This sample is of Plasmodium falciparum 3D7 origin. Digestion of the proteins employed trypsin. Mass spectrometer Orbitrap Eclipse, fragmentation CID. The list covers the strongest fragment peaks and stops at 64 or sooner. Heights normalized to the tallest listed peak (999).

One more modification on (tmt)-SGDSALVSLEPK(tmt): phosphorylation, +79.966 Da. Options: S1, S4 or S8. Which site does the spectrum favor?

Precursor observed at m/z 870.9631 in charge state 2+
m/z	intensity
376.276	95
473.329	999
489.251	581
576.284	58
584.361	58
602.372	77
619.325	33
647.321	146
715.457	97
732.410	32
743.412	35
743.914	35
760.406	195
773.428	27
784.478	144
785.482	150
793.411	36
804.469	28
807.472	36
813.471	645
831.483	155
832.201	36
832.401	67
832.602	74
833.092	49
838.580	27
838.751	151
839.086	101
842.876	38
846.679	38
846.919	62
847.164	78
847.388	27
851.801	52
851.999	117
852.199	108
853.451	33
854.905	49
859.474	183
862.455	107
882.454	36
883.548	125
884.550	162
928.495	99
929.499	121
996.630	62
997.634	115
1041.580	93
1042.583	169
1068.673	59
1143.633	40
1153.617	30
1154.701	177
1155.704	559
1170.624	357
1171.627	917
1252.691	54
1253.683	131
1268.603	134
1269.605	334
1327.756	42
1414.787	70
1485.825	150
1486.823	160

It is S8, and not S4, that fits b5 at 647.321, b6 at 760.406 and b7 at 859.474. A modification at S8 accounts for b3 at 489.251, b6 at 760.406 and b7 at 859.474, whereas one at S1 does not. The peptide is (tmt)-SGDSALVS(ph)LEPK(tmt); the site is S8.

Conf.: 99%
Explained peaks:
376.276,y1 +K(tmt)
473.329,y2 +P
602.372,y3 +E
715.457,y4 +L
882.454,y5 +S(ph)
489.251,b3 +(tmt)-SGD
576.284,b4 +S
647.321,b5 +A
760.406,b6 +L
859.474,b7 +V
1268.603,b10 +S(ph)LE
584.361,y3-H2O
784.478,y5-H3PO4
883.548,y6-H3PO4
996.630,y7-H3PO4
1154.701,y9-H3PO4
928.495,b8-H3PO4
1041.580,b9-H3PO4
1170.624,b10-H3PO4
619.325,a5
732.410,a6
831.483,a7
862.455,parent-NH3 2+